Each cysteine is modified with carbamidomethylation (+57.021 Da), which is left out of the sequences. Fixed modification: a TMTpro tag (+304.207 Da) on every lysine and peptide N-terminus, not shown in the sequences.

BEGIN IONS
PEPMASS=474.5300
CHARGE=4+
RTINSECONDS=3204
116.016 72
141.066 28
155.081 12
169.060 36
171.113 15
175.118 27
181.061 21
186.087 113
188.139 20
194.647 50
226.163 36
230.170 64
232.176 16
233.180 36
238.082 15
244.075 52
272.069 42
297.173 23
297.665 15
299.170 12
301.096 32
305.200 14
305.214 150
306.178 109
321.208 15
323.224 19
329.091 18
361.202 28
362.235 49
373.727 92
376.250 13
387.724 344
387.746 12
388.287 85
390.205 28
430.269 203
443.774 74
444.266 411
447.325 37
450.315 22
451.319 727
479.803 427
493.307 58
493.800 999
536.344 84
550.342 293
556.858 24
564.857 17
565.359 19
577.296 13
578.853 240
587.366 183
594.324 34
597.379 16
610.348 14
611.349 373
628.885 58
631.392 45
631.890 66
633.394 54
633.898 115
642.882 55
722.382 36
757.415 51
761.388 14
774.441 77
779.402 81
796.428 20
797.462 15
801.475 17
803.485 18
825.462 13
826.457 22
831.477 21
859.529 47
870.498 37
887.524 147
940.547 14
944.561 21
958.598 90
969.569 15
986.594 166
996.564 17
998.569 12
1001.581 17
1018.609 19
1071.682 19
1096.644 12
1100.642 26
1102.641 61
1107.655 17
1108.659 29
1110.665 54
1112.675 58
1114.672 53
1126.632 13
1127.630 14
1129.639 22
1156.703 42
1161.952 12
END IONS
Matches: {"RPSEIVIGQCK": "99%"}
Modifications: only the fixed ones | Elemental formula: C70[13C]14H145N19[15N]4O23S | Precursor error: -2.5 ppm | Backbone bonds with an ion: 7 of 10 | From protein: Histidine-rich glycoprotein (HRG, P04196) | Order not fixed by the main ion series: R1-E4
Peak annotations:
int. IG 171.113
int. GQ 186.087
y1²⁺ 226.163
y2-NH3²⁺ 297.665
int. IGQ 299.170
tag ion 305.214
y2²⁺ 306.178
b4²⁺ 387.724
y4-NH3²⁺ 390.205
b5²⁺ 444.266
y1 451.319
b6²⁺ 493.800
b7²⁺ 550.342
b8²⁺ 578.853
y2-NH3 594.324
y2 611.349
b9²⁺ 642.882
y3-NH3 722.382
b4-NH3 757.415
b4 774.441
y4-NH3 779.402
y4 796.428
a5 859.529
b5-NH3 870.498
b5 887.524
a6 958.598
b6-NH3 969.569
b6 986.594
b8 1156.703

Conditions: Taxonomy: Homo sapiens. Digestion was done with trypsin. Mass spectrometer Orbitrap Exploris 480, fragmentation HCD.